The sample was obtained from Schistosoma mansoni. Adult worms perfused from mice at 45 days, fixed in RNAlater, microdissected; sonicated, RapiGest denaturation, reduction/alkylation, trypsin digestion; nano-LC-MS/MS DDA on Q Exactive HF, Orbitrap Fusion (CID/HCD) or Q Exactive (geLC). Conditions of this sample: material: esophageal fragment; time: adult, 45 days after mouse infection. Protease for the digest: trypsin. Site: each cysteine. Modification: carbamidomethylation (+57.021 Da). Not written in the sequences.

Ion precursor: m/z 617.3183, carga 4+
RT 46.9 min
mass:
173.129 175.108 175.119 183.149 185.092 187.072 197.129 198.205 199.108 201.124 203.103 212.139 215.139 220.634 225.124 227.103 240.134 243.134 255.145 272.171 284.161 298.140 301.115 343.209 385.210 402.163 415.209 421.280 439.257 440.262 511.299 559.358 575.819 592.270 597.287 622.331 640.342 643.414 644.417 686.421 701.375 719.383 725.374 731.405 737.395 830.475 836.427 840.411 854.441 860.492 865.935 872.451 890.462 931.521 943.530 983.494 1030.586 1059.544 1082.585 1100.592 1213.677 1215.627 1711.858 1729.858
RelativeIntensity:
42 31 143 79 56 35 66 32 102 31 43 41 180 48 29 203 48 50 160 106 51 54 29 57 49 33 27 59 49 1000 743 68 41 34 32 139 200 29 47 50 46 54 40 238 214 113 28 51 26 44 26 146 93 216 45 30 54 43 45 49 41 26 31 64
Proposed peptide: EIEKDKFPILDTGENPEAPAPR (firm, 99%)
PTMs: none
Mass error: +0.1 ppm
Share of listed intensity explained: 69%
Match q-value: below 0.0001
Observed mass: 2465.244 Da
Residues whose order the peaks leave open: E1-I2, E3-F7, P8-I9, D11-N15
Identified fragments: 175.119 [y1], 272.171 [y2], 343.209 [y3], 440.262 [y4], 220.634 [y4++], 511.299 [y5], 640.342 [y6], 737.395 [y7], 243.134 [b2], 890.462 [b7], 1100.592 [b9], 1213.677 [b10], 1729.858 [b15], 255.145 [y2-NH3], 622.331 [y6-H2O], 719.383 [y7-H2O], 225.124 [b2-H2O], 597.287 [b5-H2O], 872.451 [b7-H2O], 1082.585 [b9-H2O], 1711.858 [b15-H2O], 215.139 [a2], 187.072 [int GE], 199.108 [int PE-CO], 227.103 [int PE], 240.134 [int APA], 298.140 [int PEA], 301.115 [int GEN], 402.163 [int TGEN], 439.257 [int PILD]